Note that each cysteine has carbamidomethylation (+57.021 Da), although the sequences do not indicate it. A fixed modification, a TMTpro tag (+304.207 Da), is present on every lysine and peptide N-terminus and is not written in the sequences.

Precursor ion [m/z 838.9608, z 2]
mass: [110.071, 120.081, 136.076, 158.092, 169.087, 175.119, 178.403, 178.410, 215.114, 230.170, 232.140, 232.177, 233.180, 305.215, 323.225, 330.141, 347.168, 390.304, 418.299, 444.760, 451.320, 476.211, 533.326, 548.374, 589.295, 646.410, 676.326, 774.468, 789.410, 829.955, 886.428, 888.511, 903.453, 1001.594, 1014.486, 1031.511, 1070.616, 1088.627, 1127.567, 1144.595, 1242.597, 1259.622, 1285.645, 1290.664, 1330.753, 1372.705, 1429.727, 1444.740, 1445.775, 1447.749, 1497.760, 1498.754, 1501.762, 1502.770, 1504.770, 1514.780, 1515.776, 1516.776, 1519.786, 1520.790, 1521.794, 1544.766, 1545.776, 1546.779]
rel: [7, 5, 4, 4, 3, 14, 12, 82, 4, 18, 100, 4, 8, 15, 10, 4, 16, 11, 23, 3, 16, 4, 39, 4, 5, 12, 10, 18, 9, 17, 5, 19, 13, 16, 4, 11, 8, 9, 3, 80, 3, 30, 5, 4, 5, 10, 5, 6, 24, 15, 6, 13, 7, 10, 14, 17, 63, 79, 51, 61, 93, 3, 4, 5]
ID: LDLQNLSLEDGR (very strong, 99%)
Molecular formula: C65[13C]7H122N18[15N]2O25
Calculated monoisotopic mass: 1675.9066 Da
Taxon: Homo sapiens
Order not fixed by the main ion series: none
What each peak is:
y2+	232.140
y10+	1144.595
b2+	533.326
y11+	1259.622
b10+	1445.775
b1+	418.299
b5+	888.511
b4+	774.468
precursor-H2O++	829.955
y3+	347.168
b6+	1001.594
whole tag	305.215
y1+	175.119
y8+	903.453
b3+	646.410
a1+	390.304
y9+	1031.511
y6+	676.326
y7+	789.410
b7+	1088.627
b7-H2O+	1070.616
y5+	589.295
y8-NH3+	886.428
b9+	1330.753
y3-NH3+	330.141
y2-NH3+	215.114
y1-NH3+	158.092
y9-NH3+	1014.486
y4+	476.211
y10-NH3+	1127.567
y11-NH3+	1242.597

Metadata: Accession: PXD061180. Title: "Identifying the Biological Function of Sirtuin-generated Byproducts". The sample was sourced from Homo sapiens. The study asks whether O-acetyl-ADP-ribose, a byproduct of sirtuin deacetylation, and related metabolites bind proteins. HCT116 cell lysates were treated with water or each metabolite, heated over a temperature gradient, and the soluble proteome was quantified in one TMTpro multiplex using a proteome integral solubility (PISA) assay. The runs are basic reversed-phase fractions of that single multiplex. HCT116 NP-40 lysates treated 30 min with 1 mM metabolite or water, heated 48-58 °C, soluble fraction pooled, SP3 trypsin/LysC digestion, TMTpro labelling, basic RP fractionation (12 fractions), nanoLC-MS/MS on Orbitrap Fusion Lumos, HCD MS2. Sample conditions: strain: HCT116; material: cell lysate; extract: soluble fraction after 48-58 °C heat gradient; multiplexed treatments: water control, O-acetyl-ADP-ribose, ADP-ribose, nicotinamide, NAD, AMP (1 mM each). Proteins were digested with trypsin. Spectra from Orbitrap Fusion Lumos, fragmentation method HCD.